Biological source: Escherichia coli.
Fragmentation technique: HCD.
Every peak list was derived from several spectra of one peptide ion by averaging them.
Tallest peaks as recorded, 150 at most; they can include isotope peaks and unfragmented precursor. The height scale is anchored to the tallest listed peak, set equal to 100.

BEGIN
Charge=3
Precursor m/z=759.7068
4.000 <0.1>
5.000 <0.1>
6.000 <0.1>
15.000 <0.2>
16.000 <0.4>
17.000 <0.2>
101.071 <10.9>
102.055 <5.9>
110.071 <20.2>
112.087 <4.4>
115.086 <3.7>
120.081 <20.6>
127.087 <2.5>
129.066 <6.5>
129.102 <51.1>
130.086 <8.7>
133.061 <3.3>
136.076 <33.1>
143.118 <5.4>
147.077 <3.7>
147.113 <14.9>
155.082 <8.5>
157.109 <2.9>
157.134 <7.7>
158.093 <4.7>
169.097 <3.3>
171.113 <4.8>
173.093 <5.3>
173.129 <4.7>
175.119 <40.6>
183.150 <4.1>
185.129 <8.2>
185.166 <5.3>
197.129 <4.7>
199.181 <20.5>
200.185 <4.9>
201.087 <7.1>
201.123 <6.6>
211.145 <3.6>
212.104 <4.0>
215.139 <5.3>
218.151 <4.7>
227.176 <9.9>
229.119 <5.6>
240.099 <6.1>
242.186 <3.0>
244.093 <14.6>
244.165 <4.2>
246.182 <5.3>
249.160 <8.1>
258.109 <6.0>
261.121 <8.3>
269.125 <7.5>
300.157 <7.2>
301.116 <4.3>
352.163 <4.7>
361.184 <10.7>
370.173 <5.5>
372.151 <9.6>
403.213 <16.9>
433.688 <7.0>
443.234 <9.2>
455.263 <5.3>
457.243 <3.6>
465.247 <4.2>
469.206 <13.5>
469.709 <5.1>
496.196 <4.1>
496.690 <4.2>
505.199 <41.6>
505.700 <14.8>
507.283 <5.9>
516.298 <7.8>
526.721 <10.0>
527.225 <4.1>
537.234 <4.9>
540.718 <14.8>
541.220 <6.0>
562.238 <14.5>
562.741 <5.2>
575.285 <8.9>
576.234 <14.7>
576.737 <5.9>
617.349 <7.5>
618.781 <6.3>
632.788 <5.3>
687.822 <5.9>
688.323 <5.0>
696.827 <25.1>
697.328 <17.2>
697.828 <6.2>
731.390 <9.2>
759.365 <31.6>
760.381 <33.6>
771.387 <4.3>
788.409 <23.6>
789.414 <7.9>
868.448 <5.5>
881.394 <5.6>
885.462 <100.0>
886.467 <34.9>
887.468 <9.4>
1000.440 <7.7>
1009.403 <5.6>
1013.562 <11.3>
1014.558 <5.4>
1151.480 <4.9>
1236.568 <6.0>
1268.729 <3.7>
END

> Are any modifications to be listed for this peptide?
Yes, report a potassium ion in place of a proton on D10.

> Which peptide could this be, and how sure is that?
AGDQIQSGVDAAIKPGNTLPMR with a potassium ion in place of a proton (+37.956 Da) (unlocalised)
Certainty: very high

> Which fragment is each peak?
175.119	y1
403.213	y3
516.298	y4
617.349	y5
731.390	y6
788.409	y7
885.462	y8
443.234	y8++
1013.562	y9
507.283	y9++
1268.729	y12
129.066	b2
244.093	b3
372.151	b4
1009.403	b10
1151.480	b12
696.827	b14++
157.109	y1-H2O
158.093	y1-NH3
771.387	y7-NH3
868.448	y8-NH3
687.822	b14-H2O++
101.071	a2
269.125	internal-PGN
301.116	internal-GDQ
370.173	internal-PGNT
457.243	internal-QIQS
112.087	imm(R-NH3)
688.323	b14-H2O++ isotope
697.328	b14++ isotope
697.828	b14++ 2nd isotope
789.414	y7 isotope
886.467	y8 isotope
887.468	y8 2nd isotope
1014.558	y9 isotope

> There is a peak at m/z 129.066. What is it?
m/z 129.066: b2, the first 2 residues (AG), charge 1+.